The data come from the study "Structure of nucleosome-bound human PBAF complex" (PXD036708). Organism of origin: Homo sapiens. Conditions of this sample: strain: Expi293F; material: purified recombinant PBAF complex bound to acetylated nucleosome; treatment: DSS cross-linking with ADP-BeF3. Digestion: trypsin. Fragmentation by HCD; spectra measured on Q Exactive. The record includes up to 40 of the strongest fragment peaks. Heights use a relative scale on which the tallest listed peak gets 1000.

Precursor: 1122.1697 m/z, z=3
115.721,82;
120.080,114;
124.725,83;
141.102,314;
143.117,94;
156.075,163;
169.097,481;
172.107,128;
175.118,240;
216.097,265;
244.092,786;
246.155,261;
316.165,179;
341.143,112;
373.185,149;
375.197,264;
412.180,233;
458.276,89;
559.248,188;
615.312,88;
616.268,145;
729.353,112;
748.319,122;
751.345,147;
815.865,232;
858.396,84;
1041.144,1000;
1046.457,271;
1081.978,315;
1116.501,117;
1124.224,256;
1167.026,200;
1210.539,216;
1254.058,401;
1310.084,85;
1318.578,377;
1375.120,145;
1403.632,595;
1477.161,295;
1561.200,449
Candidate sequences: {"(cam)-ADPAFGLESSGIAGTTSDEPERIEESGNDEAR": "75%"}
Peaks accounted for: imm F (120.080) | internal PA-CO (141.102) | internal PA (169.097) | y1 (175.118) | a2 (216.097) | b2 (244.092) | y2 (246.155) | internal PAF (316.165) | b3 (341.143) | internal PAFG (373.185) | y3 (375.197) | b4 (412.180) | b5 (559.248) | internal PAFGLE (615.312) | b6 (616.268) | b7 (729.353) | y7 (748.319) | y13++ (751.345) | y14++ (815.865) | b8 (858.396) | y30+++ (1041.144) | y19++ (1046.457) | y20++ (1081.978) | parent-NH3+++ (1116.501) | y22++ (1167.026) | y23++ (1210.539) | y24++ (1254.058) | y25++ (1318.578) | y26++ (1375.120) | y27++ (1403.632) | y28++ (1477.161) | y30++ (1561.200)